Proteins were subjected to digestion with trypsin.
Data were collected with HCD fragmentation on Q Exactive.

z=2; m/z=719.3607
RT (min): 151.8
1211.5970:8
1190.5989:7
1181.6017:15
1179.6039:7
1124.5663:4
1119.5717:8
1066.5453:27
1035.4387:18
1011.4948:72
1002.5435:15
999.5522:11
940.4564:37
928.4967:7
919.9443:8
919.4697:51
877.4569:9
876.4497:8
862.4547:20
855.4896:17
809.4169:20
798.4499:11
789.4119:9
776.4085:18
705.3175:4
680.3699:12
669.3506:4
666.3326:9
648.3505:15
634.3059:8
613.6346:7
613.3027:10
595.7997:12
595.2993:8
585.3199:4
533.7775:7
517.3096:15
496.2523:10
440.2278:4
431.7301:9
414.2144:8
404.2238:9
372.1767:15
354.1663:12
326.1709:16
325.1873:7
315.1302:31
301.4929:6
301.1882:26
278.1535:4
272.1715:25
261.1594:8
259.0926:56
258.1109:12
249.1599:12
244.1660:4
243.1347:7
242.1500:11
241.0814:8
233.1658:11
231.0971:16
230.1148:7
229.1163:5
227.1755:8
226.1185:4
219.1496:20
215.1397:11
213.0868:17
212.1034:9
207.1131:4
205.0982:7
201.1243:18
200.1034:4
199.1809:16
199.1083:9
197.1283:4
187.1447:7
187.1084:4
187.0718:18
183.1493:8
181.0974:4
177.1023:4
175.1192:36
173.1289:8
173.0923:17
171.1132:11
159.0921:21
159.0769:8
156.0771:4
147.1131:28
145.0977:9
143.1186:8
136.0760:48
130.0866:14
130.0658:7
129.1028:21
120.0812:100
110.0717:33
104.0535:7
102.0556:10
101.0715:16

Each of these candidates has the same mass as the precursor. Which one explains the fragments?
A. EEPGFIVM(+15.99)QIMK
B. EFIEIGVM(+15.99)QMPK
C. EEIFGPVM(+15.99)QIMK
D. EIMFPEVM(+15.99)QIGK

C, namely EEIFGPVM(+15.99)QIMK.

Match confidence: high
Annotation: 101.07 = Q immonium; 102.06 = a1; 104.05 = M immonium; 120.08 = F immonium; 129.10 = y1-H2O; 130.09 = y1-NH3; 147.11 = y1; 231.10 = a2; 241.08 = b2-H2O; 259.09 = b2; 278.15 = y2; 354.17 = b3-H2O; 372.18 = b3; 431.73 = y7 2+; 533.78 = y9 2+; 666.33 = y5; 798.45 = y7-CH4SO; 862.45 = y7; 919.47 = y8; 1002.54 = y9-CH4SO; 1066.55 = y9
Likely co-fragmented peptide: DAAGIAMEAISYAR [z=2] - 175.12 = y1; 187.07 = b2; 258.11 = b3; 315.13 = b4; 496.25 = y4; 680.37 = y6; 809.42 = y7; 940.46 = y8; 1011.49 = y9; 1181.60 = y11